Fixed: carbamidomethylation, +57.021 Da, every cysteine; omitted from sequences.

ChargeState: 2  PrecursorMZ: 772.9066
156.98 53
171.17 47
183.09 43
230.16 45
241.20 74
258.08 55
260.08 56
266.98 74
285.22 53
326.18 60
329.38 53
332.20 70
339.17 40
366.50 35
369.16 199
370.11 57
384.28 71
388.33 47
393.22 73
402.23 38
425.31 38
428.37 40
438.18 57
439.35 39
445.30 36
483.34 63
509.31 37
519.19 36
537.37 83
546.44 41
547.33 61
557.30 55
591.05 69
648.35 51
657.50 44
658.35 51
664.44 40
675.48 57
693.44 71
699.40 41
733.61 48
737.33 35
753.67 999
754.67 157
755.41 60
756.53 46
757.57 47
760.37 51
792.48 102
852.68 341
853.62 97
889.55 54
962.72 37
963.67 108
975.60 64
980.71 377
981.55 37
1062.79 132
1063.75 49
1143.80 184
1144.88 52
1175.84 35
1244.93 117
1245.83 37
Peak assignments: 329.38: y_3; 428.37: y_4; 753.67: y_7; 852.68: y_8; 980.71: y_9; 1143.80: y_10; 1244.93: y_11; 402.23: b_5; 693.44: b_7; 792.48: b_8; 889.55: b_9; 962.72: y_9-H2O; 963.67: y_9-NH3; 384.28: b_5-H2O; 547.33: b_6-H2O; 675.48: b_7-H2O; 537.37: a_6; 754.67: y_7 iso1; 853.62: y_8 iso1; 981.55: y_9 iso1; 1144.88: y_10 iso1
Interpretation: VGGSTYQVPVEVGPR
Confidence in the match: firm
Also possible: nothing close
Chemical formula: C68H109N19O22
Precursor mass error: -0.5 ppm
Matched intensity: 57%
Backbone bonds with an ion: 8 of 14
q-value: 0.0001
Source protein: Small ribosomal subunit protein uS7 (rpsG, Q9RXK6)
Precursor neutral mass: 1543.799 Da

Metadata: Digestion protease: trypsin. Fragmentation technique: HCD. Expect fragment mass errors of up to 0.5 m/z.